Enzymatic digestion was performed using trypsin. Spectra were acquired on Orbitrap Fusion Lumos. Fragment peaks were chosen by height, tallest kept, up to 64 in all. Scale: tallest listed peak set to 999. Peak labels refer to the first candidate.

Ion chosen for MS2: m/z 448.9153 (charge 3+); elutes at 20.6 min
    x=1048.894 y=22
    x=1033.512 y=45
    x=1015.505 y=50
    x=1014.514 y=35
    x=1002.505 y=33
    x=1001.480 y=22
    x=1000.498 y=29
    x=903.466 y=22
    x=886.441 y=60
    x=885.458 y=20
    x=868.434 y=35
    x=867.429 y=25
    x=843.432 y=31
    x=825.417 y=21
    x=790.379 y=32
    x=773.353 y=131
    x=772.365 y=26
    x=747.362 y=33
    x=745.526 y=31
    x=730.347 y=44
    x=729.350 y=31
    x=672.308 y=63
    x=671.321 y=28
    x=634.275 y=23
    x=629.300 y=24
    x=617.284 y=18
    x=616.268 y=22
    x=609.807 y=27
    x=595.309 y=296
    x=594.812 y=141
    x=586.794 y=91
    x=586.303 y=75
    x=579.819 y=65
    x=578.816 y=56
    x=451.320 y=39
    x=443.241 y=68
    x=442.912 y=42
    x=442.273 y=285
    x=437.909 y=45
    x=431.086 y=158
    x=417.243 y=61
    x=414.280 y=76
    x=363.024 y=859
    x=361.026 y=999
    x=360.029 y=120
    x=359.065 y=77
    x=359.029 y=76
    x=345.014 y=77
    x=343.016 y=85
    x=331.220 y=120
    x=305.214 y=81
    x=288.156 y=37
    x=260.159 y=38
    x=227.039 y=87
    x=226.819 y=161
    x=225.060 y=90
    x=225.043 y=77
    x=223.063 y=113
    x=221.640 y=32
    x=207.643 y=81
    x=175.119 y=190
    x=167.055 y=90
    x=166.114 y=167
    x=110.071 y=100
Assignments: 175.119 y1 +R | 331.220 y2 +R | 166.114 y2^2 | 790.379 y6 | 903.466 y7 +L | 442.273 b1 +[+304.2071]-H | 221.640 b1^2 | 1014.514 b6 | 671.321 y5-H2O | 672.308 y5-NH3 | 772.365 y6-H2O | 773.353 y6-NH3 | 885.458 y7-H2O | 886.441 y7-NH3 | 414.280 a1 | 442.912 precursor-H2O^3 | 443.241 precursor-NH3^3 | 110.071 Imm-H | 305.214 tag ion
ID: [+304.2071]-HLTENDRR (confidence 90%)
Mods: a TMTpro tag on the N-terminus | Elemental formula: C49[13C]7H94N18[15N]2O18 | Theoretical neutral mass: 1343.7231 Da | Mass error: +0.8 ppm | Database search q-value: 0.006 | Neutral mass: 1343.724 Da